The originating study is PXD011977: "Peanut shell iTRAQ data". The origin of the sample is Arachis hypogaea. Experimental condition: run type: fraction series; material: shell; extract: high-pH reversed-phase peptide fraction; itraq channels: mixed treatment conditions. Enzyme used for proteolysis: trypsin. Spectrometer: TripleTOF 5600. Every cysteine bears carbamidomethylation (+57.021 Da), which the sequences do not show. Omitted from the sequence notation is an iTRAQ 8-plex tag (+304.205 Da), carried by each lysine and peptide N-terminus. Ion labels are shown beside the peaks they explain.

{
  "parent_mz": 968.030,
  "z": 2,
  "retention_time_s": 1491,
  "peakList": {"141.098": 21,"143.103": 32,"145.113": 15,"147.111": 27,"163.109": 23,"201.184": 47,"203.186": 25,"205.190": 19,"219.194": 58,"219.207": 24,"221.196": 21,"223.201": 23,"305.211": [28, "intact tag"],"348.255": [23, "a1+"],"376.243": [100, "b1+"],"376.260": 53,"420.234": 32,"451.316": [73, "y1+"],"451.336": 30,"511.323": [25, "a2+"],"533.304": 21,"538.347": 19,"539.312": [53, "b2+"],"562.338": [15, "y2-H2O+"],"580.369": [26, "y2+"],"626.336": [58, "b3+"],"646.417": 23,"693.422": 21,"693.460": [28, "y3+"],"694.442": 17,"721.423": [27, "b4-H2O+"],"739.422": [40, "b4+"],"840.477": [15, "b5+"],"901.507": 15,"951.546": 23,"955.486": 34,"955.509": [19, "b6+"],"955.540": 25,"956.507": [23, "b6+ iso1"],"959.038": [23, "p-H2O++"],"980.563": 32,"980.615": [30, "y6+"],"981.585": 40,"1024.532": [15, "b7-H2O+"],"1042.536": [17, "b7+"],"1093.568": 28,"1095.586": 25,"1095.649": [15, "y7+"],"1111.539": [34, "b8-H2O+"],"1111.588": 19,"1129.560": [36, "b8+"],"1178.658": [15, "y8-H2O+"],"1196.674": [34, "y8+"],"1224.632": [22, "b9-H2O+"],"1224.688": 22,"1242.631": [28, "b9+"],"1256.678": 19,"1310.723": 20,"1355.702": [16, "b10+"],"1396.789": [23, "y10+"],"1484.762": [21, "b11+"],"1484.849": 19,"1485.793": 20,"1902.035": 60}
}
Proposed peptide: AYSITDSSILEK
Confidence: near certain
Mods: only the fixed ones; Intensity explained: 48%; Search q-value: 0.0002; Order taken from the database: none